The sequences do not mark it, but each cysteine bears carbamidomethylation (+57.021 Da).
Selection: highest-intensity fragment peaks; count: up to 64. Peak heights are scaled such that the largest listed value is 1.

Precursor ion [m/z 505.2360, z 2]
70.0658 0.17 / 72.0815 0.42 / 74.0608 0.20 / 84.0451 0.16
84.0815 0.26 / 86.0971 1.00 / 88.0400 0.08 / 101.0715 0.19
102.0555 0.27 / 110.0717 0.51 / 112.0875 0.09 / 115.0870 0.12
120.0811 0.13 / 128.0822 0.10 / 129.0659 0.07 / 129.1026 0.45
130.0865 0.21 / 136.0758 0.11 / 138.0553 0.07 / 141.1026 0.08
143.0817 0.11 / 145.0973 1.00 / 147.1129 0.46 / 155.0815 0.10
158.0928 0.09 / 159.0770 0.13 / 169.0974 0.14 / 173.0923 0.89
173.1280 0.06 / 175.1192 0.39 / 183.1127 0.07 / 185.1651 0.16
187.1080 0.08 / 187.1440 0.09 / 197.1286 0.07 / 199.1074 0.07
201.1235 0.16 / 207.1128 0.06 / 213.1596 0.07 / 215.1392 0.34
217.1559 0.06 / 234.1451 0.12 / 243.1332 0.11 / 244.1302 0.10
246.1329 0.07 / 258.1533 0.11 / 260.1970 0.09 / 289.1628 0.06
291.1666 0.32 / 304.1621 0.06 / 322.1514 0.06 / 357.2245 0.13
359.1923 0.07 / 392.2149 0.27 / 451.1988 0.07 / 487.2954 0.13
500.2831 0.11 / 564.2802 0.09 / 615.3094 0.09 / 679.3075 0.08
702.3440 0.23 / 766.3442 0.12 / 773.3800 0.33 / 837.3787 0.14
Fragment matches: 175.1192: y1 +R; 322.1514: y2 +M(ox); 451.1988: y3 +E; 564.2802: y4 +I; 679.3075: y5 +D; 766.3442: y6 +S; 837.3787: y7 +A; 173.0923: b2 +TA; 244.1302: b3 +A; 158.0928: y1-NH3; 500.2831: y4-CH4SO; 615.3094: y5-CH4SO; 702.3440: y6-CH4SO; 773.3800: y7-CH4SO; 155.0815: b2-H2O; 74.0608: a1; 145.0973: a2; 84.0451: E-H2O immonium; 86.0971: L/I immonium; 88.0400: D immonium; 102.0555: E immonium; 112.0875: R-NH3 immonium
Candidate: TAASDIEM(ox)R - near certain
Matched intensity: 47%
Cleavages seen: 7 of 8
From protein: MFS domain-containing protein (hrg-14, H9G2Z4)
Protein's organism: Caenorhabditis elegans
Order not shown by the fragments: T1-A2

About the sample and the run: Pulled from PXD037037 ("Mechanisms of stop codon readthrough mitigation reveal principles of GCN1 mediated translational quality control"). Species listed for the study: Caenorhabditis elegans and Homo sapiens. Proteins were proteolysed with trypsin. Acquired on Q Exactive HF with HCD.